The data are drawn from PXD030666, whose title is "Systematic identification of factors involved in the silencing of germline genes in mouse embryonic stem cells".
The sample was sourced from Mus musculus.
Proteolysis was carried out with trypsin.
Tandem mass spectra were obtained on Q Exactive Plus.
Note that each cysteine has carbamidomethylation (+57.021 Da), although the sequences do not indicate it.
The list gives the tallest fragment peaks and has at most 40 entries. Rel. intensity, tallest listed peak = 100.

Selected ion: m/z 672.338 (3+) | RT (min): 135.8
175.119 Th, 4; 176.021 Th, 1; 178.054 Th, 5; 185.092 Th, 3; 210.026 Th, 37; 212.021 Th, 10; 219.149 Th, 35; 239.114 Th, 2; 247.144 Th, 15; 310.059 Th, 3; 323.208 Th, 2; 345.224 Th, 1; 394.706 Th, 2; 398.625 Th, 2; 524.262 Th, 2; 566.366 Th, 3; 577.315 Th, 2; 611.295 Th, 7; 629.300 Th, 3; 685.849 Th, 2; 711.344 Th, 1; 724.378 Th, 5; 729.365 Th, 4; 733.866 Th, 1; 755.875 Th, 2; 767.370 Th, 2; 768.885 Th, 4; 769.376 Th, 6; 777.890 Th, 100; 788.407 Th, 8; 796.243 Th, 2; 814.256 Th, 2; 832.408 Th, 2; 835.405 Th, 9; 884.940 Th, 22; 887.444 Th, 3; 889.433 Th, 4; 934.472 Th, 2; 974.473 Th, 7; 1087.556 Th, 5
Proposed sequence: none found